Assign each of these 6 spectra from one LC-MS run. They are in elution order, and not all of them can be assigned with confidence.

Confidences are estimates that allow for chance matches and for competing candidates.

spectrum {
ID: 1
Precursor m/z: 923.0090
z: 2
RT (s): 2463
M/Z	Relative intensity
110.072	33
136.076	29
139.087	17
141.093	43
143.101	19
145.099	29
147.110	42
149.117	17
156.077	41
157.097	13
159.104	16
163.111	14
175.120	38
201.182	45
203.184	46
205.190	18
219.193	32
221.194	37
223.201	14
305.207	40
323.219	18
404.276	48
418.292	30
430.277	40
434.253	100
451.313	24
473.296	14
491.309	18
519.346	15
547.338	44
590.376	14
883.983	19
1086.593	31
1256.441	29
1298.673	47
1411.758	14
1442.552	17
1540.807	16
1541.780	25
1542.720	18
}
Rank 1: (+304.21)-ELPDGQVITIGNER
P(correct): 0.65
Neutral mass: 1844.003 Da
Peak labels: 175.12 y1; 434.25 b1; 519.35 a2; 547.34 b2; 1086.59 y10; 1298.67 y12; 1411.76 y13

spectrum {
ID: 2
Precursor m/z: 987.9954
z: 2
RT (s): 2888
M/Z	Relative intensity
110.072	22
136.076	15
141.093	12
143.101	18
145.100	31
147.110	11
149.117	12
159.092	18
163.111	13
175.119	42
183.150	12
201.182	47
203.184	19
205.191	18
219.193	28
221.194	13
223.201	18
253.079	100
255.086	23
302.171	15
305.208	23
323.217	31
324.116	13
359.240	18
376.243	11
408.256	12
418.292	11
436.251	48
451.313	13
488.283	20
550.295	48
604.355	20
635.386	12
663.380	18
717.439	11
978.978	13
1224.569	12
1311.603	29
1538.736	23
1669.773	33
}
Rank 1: (+304.21)-MNISSC(+57.02)VNFEELAR isolated at M+1
P(correct): 0.99
Organism: Penaeus vannamei
Neutral mass: 1973.976 Da (M+1 peak)
Peak labels: 175.12 y1; 359.24 y3; 408.26 a1; 436.25 b1; 488.28 y4; 550.30 b2; 635.39 a3; 663.38 b3; 978.98 parent-NH3^2+; 1224.57 y10; 1311.60 y11; 1538.74 y13

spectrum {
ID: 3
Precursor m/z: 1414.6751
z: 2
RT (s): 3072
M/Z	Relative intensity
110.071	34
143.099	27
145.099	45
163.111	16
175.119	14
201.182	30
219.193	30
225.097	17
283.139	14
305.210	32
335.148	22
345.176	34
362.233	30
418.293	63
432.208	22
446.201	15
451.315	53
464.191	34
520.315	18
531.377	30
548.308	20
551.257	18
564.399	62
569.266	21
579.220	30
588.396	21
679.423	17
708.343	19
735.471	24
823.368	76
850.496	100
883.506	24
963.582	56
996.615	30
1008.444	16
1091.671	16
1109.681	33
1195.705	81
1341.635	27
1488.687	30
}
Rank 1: (+304.21)-GWC(+57.02)N(+0.98)GQYGLFPANYVQVHSPTQ
P(correct): 0.90
Organism: Penaeus vannamei
Neutral mass: 2827.336 Da
Peak labels: 110.07 imm. H; 283.14 int(PAN); 305.21 whole tag; 345.18 y3; 362.23 b1; 432.21 y4; 446.20 int(PANY); 520.32 a2; 548.31 b2; 551.26 y5-H2O; 569.27 y5; 708.34 b3; 823.37 b4; 1008.44 b6; 1488.69 b10

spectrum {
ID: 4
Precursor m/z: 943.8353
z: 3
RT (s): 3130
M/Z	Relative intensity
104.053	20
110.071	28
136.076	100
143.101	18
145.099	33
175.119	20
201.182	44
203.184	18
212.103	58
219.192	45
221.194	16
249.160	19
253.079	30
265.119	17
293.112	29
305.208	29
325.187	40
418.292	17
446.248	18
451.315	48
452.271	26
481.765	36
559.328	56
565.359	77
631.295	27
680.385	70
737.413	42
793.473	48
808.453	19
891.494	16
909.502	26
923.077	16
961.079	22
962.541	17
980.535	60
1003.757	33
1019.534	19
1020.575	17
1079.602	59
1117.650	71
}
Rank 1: (+304.21)-FGLDATAVGDEGGFAPNILN(+0.98)NK(+304.21)
P(correct): 0.90
Organism: Penaeus vannamei
Neutral mass: 2828.484 Da
Peak labels: 212.10 int(PN); 325.19 int(PNI); 451.32 y1; 559.33 y7^2+; 565.36 y2; 680.39 y3; 737.41 b4; 793.47 y4; 808.45 b5; 891.49 b6-H2O; 909.50 b6; 980.54 b7; 1079.60 b8; 1117.65 y7

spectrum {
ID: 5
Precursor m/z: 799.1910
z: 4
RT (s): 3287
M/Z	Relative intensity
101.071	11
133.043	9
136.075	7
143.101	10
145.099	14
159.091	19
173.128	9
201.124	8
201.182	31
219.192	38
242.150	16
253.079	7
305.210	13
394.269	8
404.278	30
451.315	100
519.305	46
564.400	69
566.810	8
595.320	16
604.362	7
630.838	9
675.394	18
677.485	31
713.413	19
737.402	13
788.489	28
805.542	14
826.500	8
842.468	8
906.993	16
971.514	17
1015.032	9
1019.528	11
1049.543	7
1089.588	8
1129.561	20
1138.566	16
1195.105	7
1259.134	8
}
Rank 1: (+304.21)-VN(+0.98)GVLWDLDRPLEESC(+57.02)SLQLLK(+304.21)
P(correct): 0.99
Organism: Penaeus vannamei
Neutral mass: 3192.735 Da
Peak labels: 101.07 imm. Q; 133.04 imm. C(cam); 159.09 imm. W; 173.13 int(SL-CO); 201.12 int(SL); 242.15 int(LQ); 305.21 whole tag; 404.28 b1; 451.32 y1; 519.31 b2; 564.40 y2; 675.39 b4; 677.49 y3; 737.40 b10^2+; 788.49 b5; 805.54 y4; 842.47 b12^2+; 906.99 b13^2+; 971.51 b14^2+; 1015.03 b15^2+; 1089.59 b7; 1129.56 b17-H2O^2+; 1138.57 b17^2+; 1195.11 b18^2+; 1259.13 b19^2+

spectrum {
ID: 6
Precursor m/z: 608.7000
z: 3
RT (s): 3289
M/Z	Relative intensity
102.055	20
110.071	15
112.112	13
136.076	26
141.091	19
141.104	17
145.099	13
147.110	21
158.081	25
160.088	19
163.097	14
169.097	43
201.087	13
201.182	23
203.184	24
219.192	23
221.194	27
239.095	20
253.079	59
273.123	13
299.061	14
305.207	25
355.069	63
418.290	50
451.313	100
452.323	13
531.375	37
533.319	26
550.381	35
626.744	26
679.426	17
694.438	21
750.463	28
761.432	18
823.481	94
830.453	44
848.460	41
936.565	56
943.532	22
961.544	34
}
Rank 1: (+304.21)-LDLDSIIAEVK(+304.21)
P(correct): 0.99
Neutral mass: 1823.078 Da
Peak labels: 102.06 imm. E; 418.29 b1; 451.31 y1; 533.32 b2; 550.38 y2; 679.43 y3; 750.46 y4; 761.43 b4; 830.45 b5-H2O; 848.46 b5; 943.53 b6-H2O; 961.54 b6

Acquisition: The sample is from Penaeus vannamei. Experimental condition: material: hepatopancreas; treatment: white spot syndrome virus infection; time: 12 h post infection. The digest was prepared with trypsin. The instrument was Q Exactive HF.